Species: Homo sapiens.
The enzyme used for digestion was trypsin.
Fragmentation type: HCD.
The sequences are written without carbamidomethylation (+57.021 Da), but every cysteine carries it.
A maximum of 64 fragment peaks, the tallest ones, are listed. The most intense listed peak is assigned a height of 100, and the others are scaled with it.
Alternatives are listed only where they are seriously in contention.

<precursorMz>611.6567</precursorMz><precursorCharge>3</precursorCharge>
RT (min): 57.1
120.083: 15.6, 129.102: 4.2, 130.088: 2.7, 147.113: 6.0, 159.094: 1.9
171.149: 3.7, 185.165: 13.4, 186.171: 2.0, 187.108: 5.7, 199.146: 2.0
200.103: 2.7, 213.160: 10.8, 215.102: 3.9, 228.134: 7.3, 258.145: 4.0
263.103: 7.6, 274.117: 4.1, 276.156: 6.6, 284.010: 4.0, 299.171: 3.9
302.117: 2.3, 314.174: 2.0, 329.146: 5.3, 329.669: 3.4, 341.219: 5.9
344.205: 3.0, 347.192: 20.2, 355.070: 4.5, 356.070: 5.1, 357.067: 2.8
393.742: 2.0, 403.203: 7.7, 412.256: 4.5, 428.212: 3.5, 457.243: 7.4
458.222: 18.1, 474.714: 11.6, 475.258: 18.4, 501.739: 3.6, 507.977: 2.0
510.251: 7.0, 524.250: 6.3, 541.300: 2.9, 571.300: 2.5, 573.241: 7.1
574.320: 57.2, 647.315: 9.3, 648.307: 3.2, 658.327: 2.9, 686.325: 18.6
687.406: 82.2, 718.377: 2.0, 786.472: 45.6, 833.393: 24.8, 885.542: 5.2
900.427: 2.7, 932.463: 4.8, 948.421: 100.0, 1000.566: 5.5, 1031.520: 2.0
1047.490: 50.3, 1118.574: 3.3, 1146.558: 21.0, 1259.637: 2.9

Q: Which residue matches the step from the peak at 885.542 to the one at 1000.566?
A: Measured gap 115.024 versus residue mass 115.027: a match to aspartate (D).

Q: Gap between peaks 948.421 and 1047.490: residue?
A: Measured gap 99.069 versus residue mass 99.068: a match to valine (V).

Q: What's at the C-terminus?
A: K, that is, lysine.

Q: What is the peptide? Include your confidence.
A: DWRDLFDVVIVQAEK
Conf.: secure
Other candidates: -

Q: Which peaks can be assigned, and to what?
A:
120.083,F immonium
129.102,y1-H2O
130.088,y1-NH3
147.113,y1
159.094,W immonium
185.165,VI-CO internal
186.171,VI-CO internal M+1
187.108,DV-CO internal
200.103,QA internal
213.160,VI internal
215.102,DV internal
228.134,VQ internal
258.145,y2-H2O
263.103,FD internal
274.117,a2
276.156,y2
299.171,VQA internal
302.117,b2
314.174,DVV internal
329.146,QAE internal
341.219,IVQ internal
344.205,y6++
347.192,y3
393.742,y7++
412.256,IVQA internal
428.212,VQAE internal
457.243,y4-H2O
474.714,b7++
475.258,LFDV internal
524.250,b8++
571.300,WRDL internal
573.241,b4
574.320,y5
658.327,a5
686.325,b5
687.406,y6
786.472,y7
833.393,b6
885.542,y8
948.421,b7
1000.566,y9
1047.490,b8
1146.558,b9
1259.637,b10

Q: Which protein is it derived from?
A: 5'-nucleotidase domain-containing protein 3 (NT5DC3, Q86UY8), residues 317 to 331.